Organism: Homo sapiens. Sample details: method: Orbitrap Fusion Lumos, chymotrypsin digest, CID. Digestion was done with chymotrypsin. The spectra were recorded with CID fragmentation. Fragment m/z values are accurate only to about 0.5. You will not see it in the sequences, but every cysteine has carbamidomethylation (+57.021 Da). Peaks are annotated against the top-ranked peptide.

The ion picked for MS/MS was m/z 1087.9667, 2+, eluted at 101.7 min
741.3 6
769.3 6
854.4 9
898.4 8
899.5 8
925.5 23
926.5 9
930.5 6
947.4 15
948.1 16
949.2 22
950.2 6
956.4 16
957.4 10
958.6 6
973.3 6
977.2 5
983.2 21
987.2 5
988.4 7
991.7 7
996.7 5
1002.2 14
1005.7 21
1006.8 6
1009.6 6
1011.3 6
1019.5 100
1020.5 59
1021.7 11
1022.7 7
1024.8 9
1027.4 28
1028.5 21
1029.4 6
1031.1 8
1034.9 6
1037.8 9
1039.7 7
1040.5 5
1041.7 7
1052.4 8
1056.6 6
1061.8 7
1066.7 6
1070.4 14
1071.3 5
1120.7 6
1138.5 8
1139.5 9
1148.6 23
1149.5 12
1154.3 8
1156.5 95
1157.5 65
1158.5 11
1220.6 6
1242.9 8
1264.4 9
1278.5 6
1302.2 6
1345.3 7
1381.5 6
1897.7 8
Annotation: 1019.5 = y9; 1148.6 = y10 +E; 769.3 = b7; 898.4 = b8 +E; 1027.4 = b9 +E; 1156.5 = b10 +E; 1381.5 = b12 +PQ; 1009.6 = b9-18; 1138.5 = b10-18; 1139.5 = b10-17; 741.3 = a7; 1020.5 = y9 isotope; 1028.5 = b9 isotope; 1149.5 = y10 isotope; 1157.5 = b10 isotope
Assignment: GPEVQEEEEEPQGDEDVLF, probability 90%
PTMs: none
Elemental formula: C92H135N21O40
Calculated mass: 2173.9175 Da
Precursor error: +0.6 ppm
Explained intensity: 50%
Bonds covered: 5 of 18
Taxon: Homo sapiens
Order not shown by the fragments: G1-E7, P11-Q12, G13-F19